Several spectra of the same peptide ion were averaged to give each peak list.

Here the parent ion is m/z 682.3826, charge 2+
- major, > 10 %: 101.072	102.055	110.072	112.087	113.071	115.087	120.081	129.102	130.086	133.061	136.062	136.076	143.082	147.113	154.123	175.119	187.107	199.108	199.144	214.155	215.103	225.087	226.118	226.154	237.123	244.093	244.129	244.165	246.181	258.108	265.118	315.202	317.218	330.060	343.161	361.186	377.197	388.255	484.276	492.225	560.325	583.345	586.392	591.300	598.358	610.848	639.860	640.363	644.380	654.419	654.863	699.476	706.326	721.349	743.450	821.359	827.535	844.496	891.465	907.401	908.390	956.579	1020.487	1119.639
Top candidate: AATYEQIK[Propionamide]AAVK
Probability: 99%
Also possible: nothing close
Mods: propionamide on K8; Matched intensity: 28%; Taxon: Escherichia coli; Stretches of unproven order: Y4-K8
Explained peaks: 147.113 is y1 +K | 246.181 is y2 +V | 317.218 is y3 +A | 388.255 is y4 +A | 143.082 is b2 +AA | 244.129 is b3 +T | 129.102 is y1-H2O | 130.086 is y1-NH3 | 226.118 is b3-H2O | 115.087 is a2 | 101.072 is Q immonium | 102.055 is E immonium | 136.076 is Y immonium

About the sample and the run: The biological material was derived from Escherichia coli. Precursor fragmentation: HCD.